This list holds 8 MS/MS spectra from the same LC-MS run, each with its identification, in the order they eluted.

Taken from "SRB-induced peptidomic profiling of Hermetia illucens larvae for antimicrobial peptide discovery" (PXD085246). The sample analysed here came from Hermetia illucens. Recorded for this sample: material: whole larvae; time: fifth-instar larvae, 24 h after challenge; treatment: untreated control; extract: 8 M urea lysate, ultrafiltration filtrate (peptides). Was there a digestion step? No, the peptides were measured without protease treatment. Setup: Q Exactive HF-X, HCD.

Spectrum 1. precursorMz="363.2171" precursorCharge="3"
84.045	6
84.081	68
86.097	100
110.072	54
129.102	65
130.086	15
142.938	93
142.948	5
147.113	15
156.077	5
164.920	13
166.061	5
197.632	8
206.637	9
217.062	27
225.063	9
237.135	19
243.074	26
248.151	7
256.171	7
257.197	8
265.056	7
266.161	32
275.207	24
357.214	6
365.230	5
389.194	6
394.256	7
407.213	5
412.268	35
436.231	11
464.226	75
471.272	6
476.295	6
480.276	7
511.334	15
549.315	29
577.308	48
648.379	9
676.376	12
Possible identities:
1. RYSGLVHKK | firm, 99%
Modifications: none
Chemical formula: C49H82N16O12
Precursor error: -0.3 ppm
Cleavages seen: 5 of 8
Taxon: Hermetia illucens
Labelled peaks: 86.097 -> imm L/I | 464.226 -> b4 | 84.081 -> imm K-NH3 | 129.102 -> y1-H2O | 110.072 -> imm H | 577.308 -> b5 | 412.268 -> y3 | 266.161 -> int HK | 549.315 -> a5 | 275.207 -> y2 | 237.135 -> int VH | 147.113 -> y1 | 130.086 -> y1-NH3 | 511.334 -> y4 | 676.376 -> b6 | 436.231 -> a4 | 648.379 -> a6 | 206.637 -> y3 2+ | 257.197 -> y2-H2O | 256.171 -> y4 2+ | 394.256 -> y3-H2O | 471.272 -> b8 2+ | 357.214 -> prec-H2O 3+ | 389.194 -> b3-H2O | 365.230 -> int VHK

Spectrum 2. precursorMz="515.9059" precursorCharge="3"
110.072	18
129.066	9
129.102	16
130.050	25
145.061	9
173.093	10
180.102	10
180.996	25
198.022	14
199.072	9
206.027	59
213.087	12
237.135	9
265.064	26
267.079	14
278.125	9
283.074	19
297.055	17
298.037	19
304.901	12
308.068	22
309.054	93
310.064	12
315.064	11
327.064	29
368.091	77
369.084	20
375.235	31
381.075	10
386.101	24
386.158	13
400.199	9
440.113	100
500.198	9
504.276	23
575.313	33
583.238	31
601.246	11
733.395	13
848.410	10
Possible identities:
1. [Gln->pyro-Glu]-QHHGGTPDGTAEIRS | firm, 99%
Modifications: cyclisation to pyroglutamate on the N-terminus
Chemical formula: C63H96N22O24
Precursor error: -0.6 ppm
Cleavages seen: 7 of 14
Taxon: Hermetia illucens
Labelled peaks: 575.313 -> y5 | 583.238 -> b6-H2O | 375.235 -> y3 | 504.276 -> y4 | 110.072 -> imm H | 386.158 -> b3 | 213.087 -> b4-H2O 2+ | 601.246 -> b6 | 848.410 -> y8 | 500.198 -> b5

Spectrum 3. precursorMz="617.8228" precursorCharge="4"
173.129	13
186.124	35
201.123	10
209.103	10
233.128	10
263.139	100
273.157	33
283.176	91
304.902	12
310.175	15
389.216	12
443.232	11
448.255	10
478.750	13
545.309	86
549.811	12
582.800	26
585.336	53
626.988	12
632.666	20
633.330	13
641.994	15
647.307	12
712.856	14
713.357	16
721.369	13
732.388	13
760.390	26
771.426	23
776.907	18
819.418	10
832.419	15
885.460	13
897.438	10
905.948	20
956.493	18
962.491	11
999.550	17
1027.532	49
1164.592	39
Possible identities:
1. VRSLEWNAAHPYKEELPGKPF | firm, 99%
Modifications: none
Chemical formula: C115H170N30O31
Precursor error: -1.1 ppm
Cleavages seen: 11 of 20
Taxon: Hermetia illucens
Labelled peaks: 263.139 -> y2 | 283.176 -> int PGK | 545.309 -> y5 | 585.336 -> b5 | 1027.532 -> b9 | 1164.592 -> b10 | 186.124 -> int GK | 273.157 -> y5 2+ | 760.390 -> int PYKEEL | 582.800 -> b10 2+ | 905.948 -> b15 2+ | 956.493 -> b8 | 776.907 -> b13 2+ | 713.357 -> b12 2+ M+1 | 832.419 -> b14-H2O 2+ | 641.994 -> b16 3+ | 712.856 -> b12 2+ | 721.369 -> y12 2+ | 885.460 -> b7 | 478.750 -> b8 2+ | 173.129 -> int SL-CO | 389.216 -> int PYK | 647.307 -> int PYKEE | 962.491 -> b16 2+ | 443.232 -> b7 2+ | 209.103 -> int AH | 448.255 -> y4 | 897.438 -> b15-NH3 2+ | 201.123 -> int SL

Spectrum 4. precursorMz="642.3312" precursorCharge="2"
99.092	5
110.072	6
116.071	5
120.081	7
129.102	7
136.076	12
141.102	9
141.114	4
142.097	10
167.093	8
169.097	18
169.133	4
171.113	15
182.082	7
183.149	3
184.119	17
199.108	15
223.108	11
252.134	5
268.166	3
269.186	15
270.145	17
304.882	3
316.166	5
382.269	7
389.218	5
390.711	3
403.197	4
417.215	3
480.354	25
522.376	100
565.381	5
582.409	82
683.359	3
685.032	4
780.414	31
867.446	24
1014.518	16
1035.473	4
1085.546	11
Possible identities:
1. TPAFSPFSQFR-[Amidated] | firm, 99%
Modifications: amidation on the C-terminus
Chemical formula: C61H86N16O15
Precursor error: +1.6 ppm
Cleavages seen: 5 of 10
Taxon: Hermetia illucens
Labelled peaks: 780.414 -> y6 | 867.446 -> y7 | 270.145 -> b3 | 1014.518 -> y8 | 199.108 -> b2 | 171.113 -> a2 | 1085.546 -> y9 | 120.081 -> imm F | 316.166 -> int PAF | 389.218 -> a4 | 252.134 -> b3-H2O | 403.197 -> int PAFS | 390.711 -> y6 2+ | 683.359 -> y5 | 417.215 -> b4

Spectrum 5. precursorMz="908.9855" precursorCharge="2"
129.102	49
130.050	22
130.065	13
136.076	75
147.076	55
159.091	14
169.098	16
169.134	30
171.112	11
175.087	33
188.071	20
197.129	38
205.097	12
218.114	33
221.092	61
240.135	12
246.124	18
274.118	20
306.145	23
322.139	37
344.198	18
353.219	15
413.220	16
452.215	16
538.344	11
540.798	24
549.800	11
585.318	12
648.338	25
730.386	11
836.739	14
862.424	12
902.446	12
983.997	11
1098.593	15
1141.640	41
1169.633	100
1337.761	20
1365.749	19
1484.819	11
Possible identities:
1. EIYRPAPVTAAPVFSAQ | good, 90%
Modifications: none
Chemical formula: C84H129N21O24
Precursor error: +2.5 ppm
Cleavages seen: 6 of 16
Taxon: Hermetia illucens
Labelled peaks: 1169.633 -> b11 | 136.076 -> imm Y | 147.076 -> y1 | 1141.640 -> a11 | 197.129 -> int PV | 218.114 -> y2 | 169.134 -> int PV-CO | 648.338 -> y6 | 540.798 -> b10-H2O 2+ | 306.145 -> int FSA | 130.050 -> y1-NH3 | 1337.761 -> a13 | 1365.749 -> b13 | 344.198 -> int PVF | 169.098 -> int PA | 452.215 -> y4 | 1098.593 -> b10 | 240.135 -> int AAP | 585.318 -> b11 2+ | 730.386 -> b6 | 549.800 -> b10 2+

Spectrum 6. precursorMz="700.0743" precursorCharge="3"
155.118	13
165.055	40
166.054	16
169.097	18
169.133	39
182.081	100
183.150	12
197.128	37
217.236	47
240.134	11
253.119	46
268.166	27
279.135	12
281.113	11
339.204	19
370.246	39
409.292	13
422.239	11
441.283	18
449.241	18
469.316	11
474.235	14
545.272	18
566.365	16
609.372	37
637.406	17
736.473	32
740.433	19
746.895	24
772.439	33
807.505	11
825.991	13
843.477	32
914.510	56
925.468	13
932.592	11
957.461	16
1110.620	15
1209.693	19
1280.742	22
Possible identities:
1. KAVAPAAYAAPVVAKAVAPVAY | firm, 99%
Modifications: none
Chemical formula: C100H160N24O25
Precursor error: +1.2 ppm
Cleavages seen: 12 of 21
Labelled peaks: 182.081 -> y1 | 914.510 -> b10 | 253.119 -> y2 | 169.133 -> int PV-CO | 370.246 -> b4 | 197.128 -> int PV | 609.372 -> b7 | 772.439 -> b8 | 843.477 -> b9 | 268.166 -> int VAP | 1280.742 -> b14 | 1209.693 -> b13 | 740.433 -> b16 2+ | 339.204 -> int AVAP | 169.097 -> int AP | 545.272 -> int PAAYAA | 449.241 -> y4 | 566.365 -> int PVVAKA | 1110.620 -> b12 | 474.235 -> int PAAYA | 240.134 -> int APA | 422.239 -> b9 2+

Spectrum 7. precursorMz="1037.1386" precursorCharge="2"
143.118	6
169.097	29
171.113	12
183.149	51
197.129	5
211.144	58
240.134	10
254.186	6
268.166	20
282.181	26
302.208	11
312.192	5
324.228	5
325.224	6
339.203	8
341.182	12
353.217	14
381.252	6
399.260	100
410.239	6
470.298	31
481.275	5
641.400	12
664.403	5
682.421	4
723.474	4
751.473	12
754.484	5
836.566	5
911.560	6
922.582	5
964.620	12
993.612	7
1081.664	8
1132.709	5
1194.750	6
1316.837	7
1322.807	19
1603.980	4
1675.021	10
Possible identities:
1. AVSTPIIKTGIIGAPAIAPLGL | good, 90%
Modifications: none
Chemical formula: C97H169N23O26
Precursor error: +0.8 ppm
Cleavages seen: 9 of 21
Taxon: Hermetia illucens
Labelled peaks: 399.260 -> y4 | 211.144 -> int PI | 183.149 -> int PI-CO | 470.298 -> y5 | 169.097 -> int AP | 282.181 -> int PAI | 268.166 -> int PLG | 1322.807 -> b14 | 353.217 -> int APAI | 751.473 -> y8 | 171.113 -> b2 | 341.182 -> b4-H2O | 302.208 -> y3 | 1675.021 -> b18 | 240.134 -> b3-H2O | 339.203 -> int IGAP | 1081.664 -> b11 | 143.118 -> a2 | 1194.750 -> b12 | 911.560 -> b9 | 381.252 -> y4-H2O | 664.403 -> b7-H2O | 324.228 -> int PII | 312.192 -> int TPI | 1603.980 -> b17 | 682.421 -> b7

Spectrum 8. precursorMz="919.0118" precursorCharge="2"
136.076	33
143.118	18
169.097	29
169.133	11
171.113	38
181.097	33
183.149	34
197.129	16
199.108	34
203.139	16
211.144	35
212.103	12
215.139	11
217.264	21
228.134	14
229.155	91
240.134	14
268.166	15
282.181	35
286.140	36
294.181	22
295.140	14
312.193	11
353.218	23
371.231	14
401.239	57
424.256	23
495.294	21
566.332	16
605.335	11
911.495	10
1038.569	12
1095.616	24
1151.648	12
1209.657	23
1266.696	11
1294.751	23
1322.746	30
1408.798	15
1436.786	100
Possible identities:
1. AVDLGDALRALNLNPTLA | good, 90%
Modifications: none
Chemical formula: C80H137N23O26
Precursor error: -0.8 ppm
Cleavages seen: 8 of 17
Taxon: Hermetia illucens
Labelled peaks: 1436.786 -> b14 | 401.239 -> y4 | 171.113 -> b2 | 286.140 -> b3 | 1322.746 -> b13 | 1095.616 -> b11 | 1209.657 -> b12 | 1294.751 -> a13 | 294.181 -> int PTL-H2O | 143.118 -> a2 | 203.139 -> y2 | 1408.798 -> a14 | 312.193 -> int PTL | 605.335 -> b12 2+ | 911.495 -> b9